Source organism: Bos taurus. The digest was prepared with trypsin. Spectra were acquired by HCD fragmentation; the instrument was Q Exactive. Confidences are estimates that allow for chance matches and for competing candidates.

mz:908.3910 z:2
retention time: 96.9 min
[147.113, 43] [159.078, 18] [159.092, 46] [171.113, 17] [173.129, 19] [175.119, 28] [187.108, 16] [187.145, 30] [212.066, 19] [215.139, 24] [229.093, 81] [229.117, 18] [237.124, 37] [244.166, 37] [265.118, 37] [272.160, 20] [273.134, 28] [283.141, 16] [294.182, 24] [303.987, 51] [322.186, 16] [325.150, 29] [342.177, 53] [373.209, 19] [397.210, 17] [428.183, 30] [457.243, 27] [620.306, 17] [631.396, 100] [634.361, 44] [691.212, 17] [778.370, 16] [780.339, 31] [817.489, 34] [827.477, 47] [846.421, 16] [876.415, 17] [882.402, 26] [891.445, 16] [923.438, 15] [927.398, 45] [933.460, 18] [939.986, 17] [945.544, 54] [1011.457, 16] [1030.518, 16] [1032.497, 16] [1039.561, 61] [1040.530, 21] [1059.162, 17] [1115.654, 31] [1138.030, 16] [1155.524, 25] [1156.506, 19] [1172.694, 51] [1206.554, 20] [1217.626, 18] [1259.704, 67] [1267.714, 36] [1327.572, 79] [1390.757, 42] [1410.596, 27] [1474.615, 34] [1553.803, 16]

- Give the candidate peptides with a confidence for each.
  {"NNLM(+15.99)GDDIFC(+57.02)YYFK": "99%"}

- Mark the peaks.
  147.113 = y1, 212.066 = b2-NH3, 229.093 = b2, 294.182 = y2, 325.150 = b3-NH3, 342.177 = b3, 457.243 = y3, 620.306 = y4, 780.339 = y5, 927.398 = y6, 1155.524 = y8, 1327.572 = y10, 1410.596 = y11-CH4SO, 1474.615 = y11

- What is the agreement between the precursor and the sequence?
  The error is +1.7 ppm, given a calculated m/z of 908.3895.

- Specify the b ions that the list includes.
  b2 and b3.